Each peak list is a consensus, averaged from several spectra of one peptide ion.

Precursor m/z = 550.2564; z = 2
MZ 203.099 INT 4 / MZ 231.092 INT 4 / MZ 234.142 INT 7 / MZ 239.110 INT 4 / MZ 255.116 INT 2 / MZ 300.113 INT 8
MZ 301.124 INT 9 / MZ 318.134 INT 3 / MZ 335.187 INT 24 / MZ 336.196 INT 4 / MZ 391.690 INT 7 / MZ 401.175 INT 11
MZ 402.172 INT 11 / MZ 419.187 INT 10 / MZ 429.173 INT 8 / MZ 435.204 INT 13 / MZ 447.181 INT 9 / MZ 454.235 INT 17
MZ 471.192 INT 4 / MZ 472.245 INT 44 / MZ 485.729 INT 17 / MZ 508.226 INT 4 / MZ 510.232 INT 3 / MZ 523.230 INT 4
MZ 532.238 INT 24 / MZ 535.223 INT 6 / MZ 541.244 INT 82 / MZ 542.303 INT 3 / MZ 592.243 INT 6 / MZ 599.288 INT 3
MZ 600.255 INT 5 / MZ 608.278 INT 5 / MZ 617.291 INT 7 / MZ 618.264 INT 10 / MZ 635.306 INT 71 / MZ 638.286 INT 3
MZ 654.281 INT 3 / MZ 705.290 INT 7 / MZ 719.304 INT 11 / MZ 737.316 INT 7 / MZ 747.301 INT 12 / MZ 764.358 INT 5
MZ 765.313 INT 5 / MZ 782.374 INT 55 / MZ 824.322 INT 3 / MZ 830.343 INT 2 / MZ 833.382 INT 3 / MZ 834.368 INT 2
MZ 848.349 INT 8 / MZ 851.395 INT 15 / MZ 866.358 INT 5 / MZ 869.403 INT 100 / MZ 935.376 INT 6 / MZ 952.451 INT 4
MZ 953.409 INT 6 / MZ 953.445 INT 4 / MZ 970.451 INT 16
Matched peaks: 234.142 -> y2; 335.187 -> y3; 472.245 -> y4; 635.306 -> y5; 782.374 -> y6; 391.690 -> y6++; 869.403 -> y7; 435.204 -> y7++; 970.451 -> y8; 485.729 -> y8++; 231.092 -> b2; 765.313 -> b6; 866.358 -> b7; 454.235 -> y4-H2O; 617.291 -> y5-H2O; 764.358 -> y6-H2O; 851.395 -> y7-H2O; 952.451 -> y8-H2O; 300.113 -> b3-H2O; 447.181 -> b4-H2O; 747.301 -> b6-H2O; 848.349 -> b7-H2O; 935.376 -> b8-H2O; 203.099 -> a2; 737.316 -> a6; 541.244 -> parent-H2O++; 239.110 -> int HT; 301.124 -> int YH; 402.172 -> int YHT; 535.223 -> int SFYH; 336.196 -> y3 isotope; 953.445 -> y8-H2O isotope
Proposed peptides:
1. ETSFYHTSK (firm)
Modifications: none | Molecular formula: C49H70N12O17 | Backbone bonds with an ion: 7 of 8 | Order not fixed by the main ion series: S8-K9

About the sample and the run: Species of origin: Zea mays. Dissociation method: CID.